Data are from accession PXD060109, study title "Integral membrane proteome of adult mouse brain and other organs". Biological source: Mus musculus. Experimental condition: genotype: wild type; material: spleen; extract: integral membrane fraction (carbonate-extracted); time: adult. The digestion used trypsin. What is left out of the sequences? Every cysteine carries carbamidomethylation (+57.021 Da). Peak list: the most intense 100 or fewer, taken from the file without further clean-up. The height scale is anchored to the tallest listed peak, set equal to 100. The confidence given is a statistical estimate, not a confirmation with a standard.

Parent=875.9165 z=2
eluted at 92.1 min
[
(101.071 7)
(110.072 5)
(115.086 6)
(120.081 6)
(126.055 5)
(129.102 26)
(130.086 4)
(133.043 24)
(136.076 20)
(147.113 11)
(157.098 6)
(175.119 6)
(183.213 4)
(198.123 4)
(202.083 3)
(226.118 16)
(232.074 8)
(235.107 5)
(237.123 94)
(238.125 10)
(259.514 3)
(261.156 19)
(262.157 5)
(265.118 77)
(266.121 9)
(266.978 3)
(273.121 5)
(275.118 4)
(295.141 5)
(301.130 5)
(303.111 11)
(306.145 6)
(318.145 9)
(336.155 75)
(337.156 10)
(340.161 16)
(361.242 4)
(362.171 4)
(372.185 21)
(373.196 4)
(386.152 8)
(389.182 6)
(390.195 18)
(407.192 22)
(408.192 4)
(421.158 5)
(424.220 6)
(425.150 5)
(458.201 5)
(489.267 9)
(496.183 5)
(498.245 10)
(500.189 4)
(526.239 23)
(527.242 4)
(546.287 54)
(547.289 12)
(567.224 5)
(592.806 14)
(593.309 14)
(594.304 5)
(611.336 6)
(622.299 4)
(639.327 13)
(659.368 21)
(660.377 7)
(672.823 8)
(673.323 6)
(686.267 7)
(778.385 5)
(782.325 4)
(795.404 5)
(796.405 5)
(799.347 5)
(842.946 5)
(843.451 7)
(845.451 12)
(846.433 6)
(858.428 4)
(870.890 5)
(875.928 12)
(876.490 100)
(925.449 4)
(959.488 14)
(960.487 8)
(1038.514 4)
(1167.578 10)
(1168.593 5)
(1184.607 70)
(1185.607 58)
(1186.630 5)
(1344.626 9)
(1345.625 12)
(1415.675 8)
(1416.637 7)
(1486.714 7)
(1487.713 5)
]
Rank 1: TYAACPQNWIGVENK (confident)
Mods: only the fixed ones; Calculated monoisotopic mass: 1749.8145 Da; Error: +2.3 ppm; Bond coverage: 12 of 14; Protein: C-type lectin domain family 2 member D (Clec2d, Q91V08); Residues: 76-90; Residues the ladder does not order: T1-Y2, P6-Q7
Peaks accounted for: y1 147.113 | y2 261.156 | y3 390.195 | y4 489.267 | y5 546.287 | y6 659.368 | y7 845.451 | y8 959.488 | y10 1184.607 | y10++ 592.806 | y11 1344.626 | y11++ 672.823 | y12 1415.675 | y13 1486.714 | b2 265.118 | b3 336.155 | b4 407.192 | b5 567.224 | y1-H2O 129.102 | y1-NH3 130.086 | y3-H2O 372.185 | y10-NH3 1167.578 | b3-H2O 318.145 | b4-H2O 389.182 | a2 237.123 | internal-GV 157.098 | internal-PQ-CO 198.123 | internal-PQ 226.118 | internal-AC 232.074 | internal-YA 235.107 | internal-NW 301.130 | internal-AAC 303.111 | internal-YAA 306.145 | internal-PQN 340.161 | internal-CPQ 386.152 | internal-CPQN 500.189 | internal-PQNW 526.239 | internal-PQNWI 639.327 | immonium Q 101.071 | immonium C(cam) 133.043 | immonium Y 136.076 | a2 isotope 238.125 | y2 isotope 262.157 | b2 isotope 266.121 | b3 isotope 337.156 | b4 isotope 408.192 | internal-PQNW isotope 527.242 | y5 isotope 547.289 | y10++ isotope 593.309 | y6 isotope 660.377 | y11++ isotope 673.323 | y8 isotope 960.487 | y10 isotope 1185.607 | y11 isotope 1345.625 | y13 isotope 1487.713